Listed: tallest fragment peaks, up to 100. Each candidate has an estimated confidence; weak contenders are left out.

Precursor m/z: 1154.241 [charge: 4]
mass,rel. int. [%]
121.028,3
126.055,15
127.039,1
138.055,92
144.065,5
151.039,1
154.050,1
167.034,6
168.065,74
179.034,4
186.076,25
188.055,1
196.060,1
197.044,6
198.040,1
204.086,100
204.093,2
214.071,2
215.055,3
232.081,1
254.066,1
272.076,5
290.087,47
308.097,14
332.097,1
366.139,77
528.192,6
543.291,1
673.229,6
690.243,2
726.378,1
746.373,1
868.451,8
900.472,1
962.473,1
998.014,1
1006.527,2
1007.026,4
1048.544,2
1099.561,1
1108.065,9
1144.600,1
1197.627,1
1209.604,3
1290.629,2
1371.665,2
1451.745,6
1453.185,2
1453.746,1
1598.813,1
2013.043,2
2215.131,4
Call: not identified
Precursor neutral mass: 4612.935 Da

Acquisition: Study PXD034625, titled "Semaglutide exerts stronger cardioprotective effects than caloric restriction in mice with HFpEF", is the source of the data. Sample origin: Mus musculus. Experimental condition: material: blood plasma. Protease for the digest: trypsin. Ions fragmented via HCD.